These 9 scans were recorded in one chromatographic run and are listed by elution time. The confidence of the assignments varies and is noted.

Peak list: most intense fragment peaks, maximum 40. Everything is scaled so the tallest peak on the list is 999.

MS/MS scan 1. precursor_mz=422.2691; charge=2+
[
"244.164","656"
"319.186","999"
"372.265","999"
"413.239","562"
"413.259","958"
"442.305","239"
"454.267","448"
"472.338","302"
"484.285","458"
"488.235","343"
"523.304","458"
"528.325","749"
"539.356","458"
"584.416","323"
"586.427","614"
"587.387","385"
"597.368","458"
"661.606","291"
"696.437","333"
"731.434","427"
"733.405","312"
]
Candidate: SATLVKPK
Confidence: 0.90
Precursor mass error: +1.3 ppm
Explained intensity: 34%
Cleavages seen: 3 of 7
Observed mass: 842.524 Da
Residues whose order the peaks leave open: S1-T3, L4-V5, P7-K8
Peak identities:
372.27	y3
413.26	precursor-H2O++
244.16	y2
454.27	b5-H2O
584.42	y5
442.31	int(TLVK)

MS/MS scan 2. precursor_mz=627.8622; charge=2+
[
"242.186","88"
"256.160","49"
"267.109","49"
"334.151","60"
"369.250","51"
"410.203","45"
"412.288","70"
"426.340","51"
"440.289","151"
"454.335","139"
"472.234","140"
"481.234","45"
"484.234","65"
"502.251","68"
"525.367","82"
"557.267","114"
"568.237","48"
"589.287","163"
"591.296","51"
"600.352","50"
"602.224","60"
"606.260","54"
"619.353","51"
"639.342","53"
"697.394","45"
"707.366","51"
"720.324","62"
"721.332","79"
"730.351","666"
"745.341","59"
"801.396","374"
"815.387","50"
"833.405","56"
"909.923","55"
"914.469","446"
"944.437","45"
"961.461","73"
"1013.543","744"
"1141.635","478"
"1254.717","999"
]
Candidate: IKVIAPNGWEK
Confidence: 0.99
Precursor mass error: -2.7 ppm
Explained intensity: 68%
Cleavages seen: 5 of 10
Observed mass: 1253.710 Da
Residues whose order the peaks leave open: P6-K11
Peak identities:
1254.72	precursor
1013.54	y9
730.35	y6
1141.64	y10
914.47	y8
801.40	y7
454.34	b4
242.19	b2
525.37	b5
412.29	int(KVIA)
619.35	precursor-NH3++

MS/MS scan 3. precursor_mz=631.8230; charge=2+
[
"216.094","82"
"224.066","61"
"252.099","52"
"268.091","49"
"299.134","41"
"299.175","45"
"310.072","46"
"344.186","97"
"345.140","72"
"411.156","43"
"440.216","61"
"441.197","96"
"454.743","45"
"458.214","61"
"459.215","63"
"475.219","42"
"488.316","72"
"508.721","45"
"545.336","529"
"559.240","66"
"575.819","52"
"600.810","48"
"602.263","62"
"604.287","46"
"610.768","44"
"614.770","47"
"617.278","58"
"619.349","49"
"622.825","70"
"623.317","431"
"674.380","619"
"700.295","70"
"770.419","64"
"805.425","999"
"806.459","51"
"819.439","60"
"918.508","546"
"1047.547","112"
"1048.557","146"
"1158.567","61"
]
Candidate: NTEIMEGTVIR
Confidence: 0.99
Precursor mass error: -1.7 ppm
Explained intensity: 74%
Cleavages seen: 6 of 10
Observed mass: 1261.631 Da
Residues whose order the peaks leave open: N1-T2, T8-R11
Peak identities:
805.43	y7
674.38	y6
918.51	y8
545.34	y5
623.32	precursor-NH3++
1048.56	y9 iso1
1047.55	y9
441.20	b4-NH3
216.09	b2
345.14	b3
488.32	y4
622.83	precursor-H2O++
700.30	b6-H2O
440.22	b4-H2O
475.22	int(TEIM)

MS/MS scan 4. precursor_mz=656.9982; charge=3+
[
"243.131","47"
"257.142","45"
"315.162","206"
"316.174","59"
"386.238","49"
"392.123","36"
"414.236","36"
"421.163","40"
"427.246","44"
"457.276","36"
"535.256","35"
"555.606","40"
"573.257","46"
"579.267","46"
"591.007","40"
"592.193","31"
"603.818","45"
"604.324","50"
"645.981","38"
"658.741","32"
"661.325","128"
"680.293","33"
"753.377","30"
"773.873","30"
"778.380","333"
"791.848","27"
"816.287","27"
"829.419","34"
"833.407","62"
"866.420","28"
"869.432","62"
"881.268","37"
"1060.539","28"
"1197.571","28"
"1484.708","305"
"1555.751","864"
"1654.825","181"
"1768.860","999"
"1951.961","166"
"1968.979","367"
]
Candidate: SINVAYDFVRGEKEEGR
Confidence: 0.90
Precursor mass error: +1.4 ppm
Explained intensity: 76%
Cleavages seen: 7 of 16
Observed mass: 1967.973 Da
Residues whose order the peaks leave open: S1-I2, F8-E15, G16-R17
Peak identities:
1768.86	y15
1555.75	y13
1968.98	precursor
778.38	y13++
1484.71	y12
315.16	b3
1654.83	y14
661.33	y11++
869.43	b15++
604.32	y10++ iso1
386.24	a4
603.82	y10++
414.24	b4

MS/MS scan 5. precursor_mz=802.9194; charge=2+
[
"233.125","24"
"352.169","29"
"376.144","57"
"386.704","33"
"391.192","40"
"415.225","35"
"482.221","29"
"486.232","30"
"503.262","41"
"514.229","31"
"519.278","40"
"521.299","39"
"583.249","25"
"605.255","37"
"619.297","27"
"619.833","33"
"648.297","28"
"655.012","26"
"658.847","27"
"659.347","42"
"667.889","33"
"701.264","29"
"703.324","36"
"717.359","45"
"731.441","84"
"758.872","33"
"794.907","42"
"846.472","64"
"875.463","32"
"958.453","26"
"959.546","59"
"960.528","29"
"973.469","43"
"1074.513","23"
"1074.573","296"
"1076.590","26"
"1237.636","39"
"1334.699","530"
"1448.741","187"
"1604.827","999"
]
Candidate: VGNPYDLDVIKSER
Confidence: 0.99
Precursor mass error: +2.3 ppm
Explained intensity: 74%
Cleavages seen: 9 of 13
Observed mass: 1603.824 Da
Residues whose order the peaks leave open: V1-G2, I10-K11, S12-R14
Peak identities:
1604.83	precursor
1334.70	y11
1074.57	y9
1448.74	y12
731.44	y6
846.47	y7
959.55	y8
973.47	b9
659.35	y11-NH3++
391.19	y3
1237.64	y10
415.23	y7-NH3++
514.23	b5-NH3
658.85	y11-H2O++

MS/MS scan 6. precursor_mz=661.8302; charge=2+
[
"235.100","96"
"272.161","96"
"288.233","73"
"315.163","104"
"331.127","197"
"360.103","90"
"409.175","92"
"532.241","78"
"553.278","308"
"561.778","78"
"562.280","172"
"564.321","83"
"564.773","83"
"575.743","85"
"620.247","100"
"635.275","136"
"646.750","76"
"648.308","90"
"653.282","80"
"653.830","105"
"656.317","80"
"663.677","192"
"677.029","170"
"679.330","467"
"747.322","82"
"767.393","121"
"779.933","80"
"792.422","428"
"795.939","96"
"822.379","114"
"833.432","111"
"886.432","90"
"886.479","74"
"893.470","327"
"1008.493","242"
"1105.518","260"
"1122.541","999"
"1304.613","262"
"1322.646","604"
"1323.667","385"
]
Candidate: TVNDTIDFEIR
Confidence: 0.99
Precursor mass error: -4.2 ppm
Explained intensity: 48%
Cleavages seen: 6 of 10
Observed mass: 1321.646 Da
Residues whose order the peaks leave open: T1-V2, F8-R11
Peak identities:
1122.54	y9
1322.65	precursor
679.33	y5
792.42	y6
893.47	y7
1105.52	y9-NH3
1008.49	y8
315.16	b3
564.32	y4
561.78	y9++

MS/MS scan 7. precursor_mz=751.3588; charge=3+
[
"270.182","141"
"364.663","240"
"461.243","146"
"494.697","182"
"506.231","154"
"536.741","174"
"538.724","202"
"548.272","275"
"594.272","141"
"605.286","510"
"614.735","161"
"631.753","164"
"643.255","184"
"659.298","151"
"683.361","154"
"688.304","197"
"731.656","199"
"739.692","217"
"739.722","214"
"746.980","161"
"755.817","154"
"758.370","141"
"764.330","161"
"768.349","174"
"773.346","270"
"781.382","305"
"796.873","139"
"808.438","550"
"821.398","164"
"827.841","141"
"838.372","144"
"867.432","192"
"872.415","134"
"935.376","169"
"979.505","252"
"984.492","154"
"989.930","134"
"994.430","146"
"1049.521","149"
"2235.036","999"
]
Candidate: VTHC(cam)IFNAENSGNTFVQWK
Confidence: 0.90
Precursor mass error: +2.9 ppm
Explained intensity: 23%
Cleavages seen: 6 of 18
Observed mass: 2251.055 Da
Residues whose order the peaks leave open: V1-I5, A8-S11, G12-N13, F15-K19
Peak identities:
808.44	y6
773.35	b14++
979.51	y8
821.40	y14++
764.33	b14-H2O++
1049.52	y9-NH3
838.37	b15-NH3++
758.37	b6
872.42	b7

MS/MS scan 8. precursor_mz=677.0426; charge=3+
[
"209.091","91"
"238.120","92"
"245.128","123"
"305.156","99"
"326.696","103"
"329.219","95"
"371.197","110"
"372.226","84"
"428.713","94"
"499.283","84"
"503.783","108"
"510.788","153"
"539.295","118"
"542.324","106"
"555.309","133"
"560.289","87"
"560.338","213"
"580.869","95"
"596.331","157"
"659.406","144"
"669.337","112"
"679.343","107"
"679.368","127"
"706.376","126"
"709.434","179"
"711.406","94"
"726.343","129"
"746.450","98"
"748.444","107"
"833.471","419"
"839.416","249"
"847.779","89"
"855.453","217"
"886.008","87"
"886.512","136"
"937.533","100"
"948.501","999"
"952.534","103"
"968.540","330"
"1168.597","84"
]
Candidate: ASTPLKAGEIIDSSVLSVNK
Confidence: 0.90
Precursor mass error: -2.1 ppm
Explained intensity: 41%
Cleavages seen: 7 of 19
Observed mass: 2028.106 Da
Residues whose order the peaks leave open: A1-E9, L16-K20
Peak identities:
948.50	y9
833.47	y8
968.54	b10
855.45	b9
560.34	y5
659.41	y6
542.32	y5-H2O
746.45	y7

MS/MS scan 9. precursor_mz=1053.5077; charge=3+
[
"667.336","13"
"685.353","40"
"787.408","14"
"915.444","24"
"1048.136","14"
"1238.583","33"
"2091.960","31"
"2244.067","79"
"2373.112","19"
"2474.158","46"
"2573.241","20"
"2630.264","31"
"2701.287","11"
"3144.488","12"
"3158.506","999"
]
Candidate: VAGTEAGVTEPQPNFSAC(cam)FGAPFMPLHPTK
Confidence: 0.60
Observed mass: 3157.501 Da
Peak identities:
3158.51	precursor
2244.07	y20
2474.16	y22
685.35	b8
2091.96	b21
2630.26	y24
915.44	b10
2573.24	y23
2373.11	y21
667.34	b8-H2O
2701.29	y25

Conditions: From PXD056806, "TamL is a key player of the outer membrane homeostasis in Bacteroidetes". The biological source of the sample is Flavobacterium johnsoniae. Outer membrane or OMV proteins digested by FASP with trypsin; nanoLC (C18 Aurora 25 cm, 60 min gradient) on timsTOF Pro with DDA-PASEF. The sample: medium: CYE medium. Enzymatic digestion was performed using trypsin. Acquisition was done on timsTOF Pro.